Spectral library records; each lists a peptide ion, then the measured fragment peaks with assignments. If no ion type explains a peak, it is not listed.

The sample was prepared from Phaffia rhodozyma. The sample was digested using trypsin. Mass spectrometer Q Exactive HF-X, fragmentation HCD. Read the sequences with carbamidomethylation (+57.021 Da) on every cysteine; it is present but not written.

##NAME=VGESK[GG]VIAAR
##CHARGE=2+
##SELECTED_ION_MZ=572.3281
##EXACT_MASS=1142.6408
mass=129.102;height=528 (a_2)
mass=157.097;height=465 (b_2)
mass=175.119;height=519 (y_1)
mass=187.071;height=119 (GE internal)
mass=246.156;height=275 (y_2)
mass=258.145;height=158 (a_3)
mass=286.139;height=148 (b_3)
mass=317.193;height=800 (y_3)
mass=386.245;height=128 (y_6^2)
mass=429.761;height=532 (y_7^2)
mass=430.278;height=837 (y_4)
mass=485.277;height=120 (b_9^2)
mass=494.282;height=175 (y_8^2)
mass=513.787;height=128 (y_9-H2O^2)
mass=522.794;height=284 (y_9^2)
mass=529.346;height=999 (y_5)
mass=615.306;height=135 (b_5)
mass=714.372;height=135 (b_6)
mass=858.514;height=612 (y_7)
mass=987.552;height=140 (y_8)
mass=1044.574;height=254 (y_9)
Confidence in the match: secure

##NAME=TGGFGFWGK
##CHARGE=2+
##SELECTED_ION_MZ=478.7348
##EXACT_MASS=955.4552
mass=120.081;height=999 (immonium F)
mass=129.102;height=702 (y_1-H2O)
mass=130.086;height=215 (y_1-NH3)
mass=131.081;height=360 (a_2)
mass=147.113;height=539 (y_1)
mass=159.076;height=572 (b_2)
mass=159.092;height=199 (immonium W)
mass=198.087;height=73 (b_3-H2O)
mass=204.134;height=345 (y_2)
mass=216.098;height=296 (b_3)
mass=262.118;height=90 (GGF internal)
mass=390.213;height=448 (y_3)
mass=537.282;height=107 (y_4)
mass=594.302;height=491 (y_5)
mass=741.369;height=152 (y_6)
mass=798.392;height=326 (y_7)
mass=855.414;height=333 (y_8)
Confidence in the match: secure